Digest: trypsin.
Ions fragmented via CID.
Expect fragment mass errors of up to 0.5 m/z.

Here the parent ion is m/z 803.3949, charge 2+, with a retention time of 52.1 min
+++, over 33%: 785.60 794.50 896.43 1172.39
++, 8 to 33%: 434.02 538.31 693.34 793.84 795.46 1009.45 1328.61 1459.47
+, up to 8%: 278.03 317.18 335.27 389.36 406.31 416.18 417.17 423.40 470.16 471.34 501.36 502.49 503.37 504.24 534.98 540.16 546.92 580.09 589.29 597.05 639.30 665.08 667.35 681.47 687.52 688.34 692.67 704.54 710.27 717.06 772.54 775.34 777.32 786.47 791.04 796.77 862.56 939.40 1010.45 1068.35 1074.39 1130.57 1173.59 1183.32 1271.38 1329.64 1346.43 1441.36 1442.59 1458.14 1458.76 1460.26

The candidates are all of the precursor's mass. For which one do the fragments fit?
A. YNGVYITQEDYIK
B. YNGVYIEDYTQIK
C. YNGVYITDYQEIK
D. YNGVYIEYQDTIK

YNGVYITQEDYIK, option A.

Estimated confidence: near certain
Fragment ions:
b_2	278.03
b_3-H2O	317.18
b_4-H2O	416.18
b_4	434.02
y_4	538.31
b_5-NH3	580.09
b_5	597.05
y_5	667.35
b_6-NH3	693.34
b_6	710.27
y_6-H2O	777.32
precursor-H2O++	794.50
y_7	896.43
b_8	939.40
y_8	1009.45
y_8 isotope	1010.45
b_9	1068.35
y_9	1172.39
b_10	1183.32
y_11	1328.61
y_11 isotope	1329.64
b_11	1346.43
b_12	1459.47